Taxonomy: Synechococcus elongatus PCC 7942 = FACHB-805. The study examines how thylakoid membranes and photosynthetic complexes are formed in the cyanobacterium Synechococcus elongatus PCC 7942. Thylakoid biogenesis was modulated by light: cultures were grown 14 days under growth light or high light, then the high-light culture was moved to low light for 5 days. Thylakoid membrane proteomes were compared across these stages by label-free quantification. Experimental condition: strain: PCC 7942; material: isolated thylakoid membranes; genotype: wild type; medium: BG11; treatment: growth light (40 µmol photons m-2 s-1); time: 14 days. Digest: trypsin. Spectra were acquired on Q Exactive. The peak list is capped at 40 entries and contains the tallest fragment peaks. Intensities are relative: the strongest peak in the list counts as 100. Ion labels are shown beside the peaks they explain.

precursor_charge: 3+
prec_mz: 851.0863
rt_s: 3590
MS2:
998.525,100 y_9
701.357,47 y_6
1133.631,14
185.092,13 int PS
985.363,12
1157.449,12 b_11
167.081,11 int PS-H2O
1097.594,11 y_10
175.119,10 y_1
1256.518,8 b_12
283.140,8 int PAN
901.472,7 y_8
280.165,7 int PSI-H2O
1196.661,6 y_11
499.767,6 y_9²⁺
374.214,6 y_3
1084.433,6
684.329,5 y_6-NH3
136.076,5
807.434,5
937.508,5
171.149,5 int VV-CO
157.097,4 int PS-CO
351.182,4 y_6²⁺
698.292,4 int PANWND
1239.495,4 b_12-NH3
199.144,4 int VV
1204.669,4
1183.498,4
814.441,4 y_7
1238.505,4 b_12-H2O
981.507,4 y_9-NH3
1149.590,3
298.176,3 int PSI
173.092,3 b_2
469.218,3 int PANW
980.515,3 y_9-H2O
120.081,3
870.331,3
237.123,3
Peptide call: ATPANWNDGDDVVVVPSIPTEQAR
Certainty: 0.90
Modified residues: none
Error: +0.8 ppm
Bonds covered: 11 of 23
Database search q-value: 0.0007
Neutral mass: 2550.237 Da
Termini: one end was not made by the enzyme
Residues the ladder does not order: A1-T2, P3-D11, P19-E21, Q22-A23